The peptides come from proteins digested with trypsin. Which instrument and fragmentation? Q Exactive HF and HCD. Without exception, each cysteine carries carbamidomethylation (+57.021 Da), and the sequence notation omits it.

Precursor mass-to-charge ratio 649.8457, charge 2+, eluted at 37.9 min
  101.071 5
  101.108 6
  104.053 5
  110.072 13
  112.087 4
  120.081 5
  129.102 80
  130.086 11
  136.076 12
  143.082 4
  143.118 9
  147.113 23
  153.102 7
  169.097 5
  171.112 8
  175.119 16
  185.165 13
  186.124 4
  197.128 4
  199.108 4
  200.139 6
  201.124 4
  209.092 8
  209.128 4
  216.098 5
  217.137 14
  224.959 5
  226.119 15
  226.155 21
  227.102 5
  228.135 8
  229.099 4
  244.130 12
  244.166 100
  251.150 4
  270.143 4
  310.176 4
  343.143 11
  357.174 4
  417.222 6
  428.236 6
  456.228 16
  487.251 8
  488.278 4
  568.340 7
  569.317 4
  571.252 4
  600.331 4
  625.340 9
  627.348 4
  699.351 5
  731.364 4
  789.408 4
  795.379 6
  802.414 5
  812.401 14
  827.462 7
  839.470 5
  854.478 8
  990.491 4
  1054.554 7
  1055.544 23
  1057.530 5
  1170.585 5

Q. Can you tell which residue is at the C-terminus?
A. K, lysine.

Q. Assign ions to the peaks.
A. y1 +K = 147.113 | y2 +P = 244.166 | y5 +GAD = 487.251 | y6 +L = 600.331 | y8 +NL = 827.462 | y10 +PM = 1055.544 | y11 +D = 1170.585 | b2 +KD = 244.130 | b6 = 699.351 | y1-H2O = 129.102 | y1-NH3 = 130.086 | y2-H2O = 226.155 | b2-H2O = 226.119 | b2-NH3 = 227.102 | a1 = 101.108 | PMN internal = 343.143 | LGAD internal = 357.174 | PMNL internal = 456.228 | Imm-M = 104.053

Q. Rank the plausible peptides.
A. KDPMNLLGADPK
Confidence: very high

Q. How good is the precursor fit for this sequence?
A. That is an error of +5.3 ppm, since the calculated m/z is 649.8423.

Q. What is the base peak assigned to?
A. The peak at m/z 244.166 is the ion y2, which here means the last 2 residues (PK), charge 1+.

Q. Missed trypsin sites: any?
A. 1 skipped, after K1.